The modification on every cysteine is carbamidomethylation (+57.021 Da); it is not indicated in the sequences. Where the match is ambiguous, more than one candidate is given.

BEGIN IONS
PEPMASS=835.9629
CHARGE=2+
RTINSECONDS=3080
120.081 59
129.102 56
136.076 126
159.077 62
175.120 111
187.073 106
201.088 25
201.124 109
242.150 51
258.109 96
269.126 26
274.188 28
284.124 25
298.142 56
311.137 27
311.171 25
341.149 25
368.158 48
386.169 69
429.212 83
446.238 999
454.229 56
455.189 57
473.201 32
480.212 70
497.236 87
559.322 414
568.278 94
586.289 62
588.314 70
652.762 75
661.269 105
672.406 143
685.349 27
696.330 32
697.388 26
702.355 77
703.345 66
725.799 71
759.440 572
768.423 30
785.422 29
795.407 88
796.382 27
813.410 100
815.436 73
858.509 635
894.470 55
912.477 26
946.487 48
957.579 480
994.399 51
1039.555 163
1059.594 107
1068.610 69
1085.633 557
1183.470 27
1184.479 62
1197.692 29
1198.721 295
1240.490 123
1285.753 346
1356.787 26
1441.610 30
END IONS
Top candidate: GEAGASLQVVSLLPSSR [99%]
Mods: none
Elemental formula: C71H123N21O25
Error: +6.8 ppm
Backbone bonds with an ion: 13 of 16
From protein: Rhophilin-1 (RHPN1, Q8TCX5)
Protein positions: 579-595
Identified fragments: 446.238 [y4] | 858.509 [y8] | 759.440 [y7] | 1085.633 [y10] | 957.579 [y9] | 559.322 [y5] | 1285.753 [y12] | 1198.721 [y11] | 672.406 [y6] | 175.120 [y1] | 201.124 [SL internal] | 187.073 [b2] | 813.410 [b9] | 258.109 [b3] | 568.278 [b7-H2O] | 795.407 [b9-H2O] | 429.212 [y4-NH3] | 386.169 [b5] | 1068.610 [y10-NH3] | 586.289 [b7] | 159.077 [a2] | 455.189 [b6-H2O] | 894.470 [b10-H2O] | 242.150 [LQ internal] | 368.158 [b5-H2O] | 696.330 [b8-H2O] | 473.201 [b6] | 785.422 [a9] | 796.382 [b9-NH3] | 912.477 [b10] | 1356.787 [y13] | 201.088 [EA internal]

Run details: The sample was taken from Homo sapiens. Fragmentation mode: HCD.